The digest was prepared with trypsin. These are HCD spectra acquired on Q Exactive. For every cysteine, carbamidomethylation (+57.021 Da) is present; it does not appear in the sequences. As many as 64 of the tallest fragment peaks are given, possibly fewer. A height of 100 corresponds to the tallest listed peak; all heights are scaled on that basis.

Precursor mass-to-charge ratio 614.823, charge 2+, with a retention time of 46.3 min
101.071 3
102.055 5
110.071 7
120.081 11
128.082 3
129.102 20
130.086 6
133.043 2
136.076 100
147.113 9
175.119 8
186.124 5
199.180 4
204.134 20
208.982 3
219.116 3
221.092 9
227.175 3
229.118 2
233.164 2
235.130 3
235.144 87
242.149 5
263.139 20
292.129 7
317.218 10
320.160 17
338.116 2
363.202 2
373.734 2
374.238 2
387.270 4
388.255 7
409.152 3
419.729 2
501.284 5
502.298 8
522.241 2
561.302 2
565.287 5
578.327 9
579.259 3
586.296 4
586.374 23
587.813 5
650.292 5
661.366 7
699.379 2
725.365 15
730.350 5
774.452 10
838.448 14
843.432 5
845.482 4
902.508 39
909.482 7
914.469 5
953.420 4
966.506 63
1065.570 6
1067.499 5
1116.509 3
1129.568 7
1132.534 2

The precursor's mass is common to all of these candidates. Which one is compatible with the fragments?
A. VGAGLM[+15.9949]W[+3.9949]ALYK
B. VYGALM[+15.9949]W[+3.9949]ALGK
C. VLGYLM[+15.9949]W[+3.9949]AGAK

B; VYGALM[+15.9949]W[+3.9949]ALGK. Matched ions (b and y): 3 for A, 14 for B and 3 for C.

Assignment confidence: 0.90
Fragment annotation: y(1)-H2O+ 129.102, y(1)-NH3+ 130.086, immonium Y 136.076, y(1)+ 147.113, y(2)-H2O+ 186.124, y(2)+ 204.134, int. YG 221.092, a(2)+ 235.144, int. GAL 242.149, b(2)+ 263.139, int. YGA 292.129, y(3)+ 317.218, b(3)+ 320.160, int. M[+15.9949]W[+3.9949] 338.116, y(4)+ 388.255, int. M[+15.9949]W[+3.9949]A 409.152, y(7)++ 419.729, int. ALM[+15.9949]W[+3.9949] 522.241, y(5)-NH3+ 561.302, y(10)++ 565.287, y(5)+ 578.327, y(6)-CH4SO+ 661.366, y(6)+ 725.365, y(7)-CH4SO+ 774.452, y(7)+ 838.448, y(8)-CH4SO+ 845.482, y(9)-CH4SO+ 902.508, y(8)+ 909.482, y(9)+ 966.506, y(10)-CH4SO+ 1065.570, y(10)+ 1129.568